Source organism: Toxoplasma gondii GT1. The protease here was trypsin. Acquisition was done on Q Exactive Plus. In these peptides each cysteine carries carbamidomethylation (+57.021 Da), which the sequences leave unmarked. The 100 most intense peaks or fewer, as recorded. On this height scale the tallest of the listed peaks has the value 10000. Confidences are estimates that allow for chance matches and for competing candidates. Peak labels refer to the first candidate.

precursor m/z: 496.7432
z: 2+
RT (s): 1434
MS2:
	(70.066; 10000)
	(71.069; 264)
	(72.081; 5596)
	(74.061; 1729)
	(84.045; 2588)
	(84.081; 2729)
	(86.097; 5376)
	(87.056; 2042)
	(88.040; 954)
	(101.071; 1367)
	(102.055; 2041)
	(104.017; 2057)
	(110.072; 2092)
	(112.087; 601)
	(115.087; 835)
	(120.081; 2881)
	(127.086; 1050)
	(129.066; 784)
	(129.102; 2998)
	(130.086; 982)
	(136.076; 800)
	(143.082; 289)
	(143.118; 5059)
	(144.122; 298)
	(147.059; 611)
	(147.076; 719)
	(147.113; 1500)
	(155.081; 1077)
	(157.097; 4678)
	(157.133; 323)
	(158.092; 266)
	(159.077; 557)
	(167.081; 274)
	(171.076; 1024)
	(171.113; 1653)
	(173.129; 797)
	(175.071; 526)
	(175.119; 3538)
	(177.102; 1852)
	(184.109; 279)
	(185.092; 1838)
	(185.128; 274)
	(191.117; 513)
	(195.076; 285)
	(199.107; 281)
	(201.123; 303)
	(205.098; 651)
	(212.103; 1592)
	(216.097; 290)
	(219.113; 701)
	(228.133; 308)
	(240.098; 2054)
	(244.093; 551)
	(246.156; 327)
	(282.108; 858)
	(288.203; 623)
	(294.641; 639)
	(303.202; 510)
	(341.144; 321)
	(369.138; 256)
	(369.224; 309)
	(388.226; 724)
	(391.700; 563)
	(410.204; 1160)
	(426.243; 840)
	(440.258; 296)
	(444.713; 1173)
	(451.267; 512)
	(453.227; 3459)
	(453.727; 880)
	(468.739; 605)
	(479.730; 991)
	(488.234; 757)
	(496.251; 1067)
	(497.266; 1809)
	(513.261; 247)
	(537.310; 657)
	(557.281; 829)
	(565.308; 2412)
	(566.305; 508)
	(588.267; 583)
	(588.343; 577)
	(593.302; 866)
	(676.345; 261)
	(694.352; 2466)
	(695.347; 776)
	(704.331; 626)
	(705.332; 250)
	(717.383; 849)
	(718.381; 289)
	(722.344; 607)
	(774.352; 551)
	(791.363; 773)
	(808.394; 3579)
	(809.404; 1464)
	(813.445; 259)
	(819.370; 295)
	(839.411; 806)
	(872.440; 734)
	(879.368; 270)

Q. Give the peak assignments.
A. y1+ at 175.119; y2+ at 288.203; y3+ at 451.267; y4+ at 565.308; y5+ at 694.352; y6+ at 808.394; y7++ at 453.227; b2+ at 185.092; y1-NH3+ at 158.092; y5-H2O+ at 676.345; y6-NH3+ at 791.363; y7-NH3++ at 444.713; b2-H2O+ at 167.081; b3-NH3+ at 282.108; a2+ at 157.097; prec-NH3++ at 488.234; int PNE at 341.144; imm. P at 70.066; imm. E-H2O at 84.045; imm. L/I at 86.097; imm. N at 87.056; imm. E at 102.055; imm. R-NH3 at 112.087; imm. Y at 136.076; imm. P M+1 at 71.069; y7++ M+1 at 453.727; y6+ M+1 at 809.404

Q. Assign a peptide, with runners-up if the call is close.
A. SPNENYLR, 0.99

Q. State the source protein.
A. Myosin-B/C (O00936), residues 913 to 920.

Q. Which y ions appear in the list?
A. y1, y2, y3, y4, y5, y6 and y7.

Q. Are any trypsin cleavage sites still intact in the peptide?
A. None.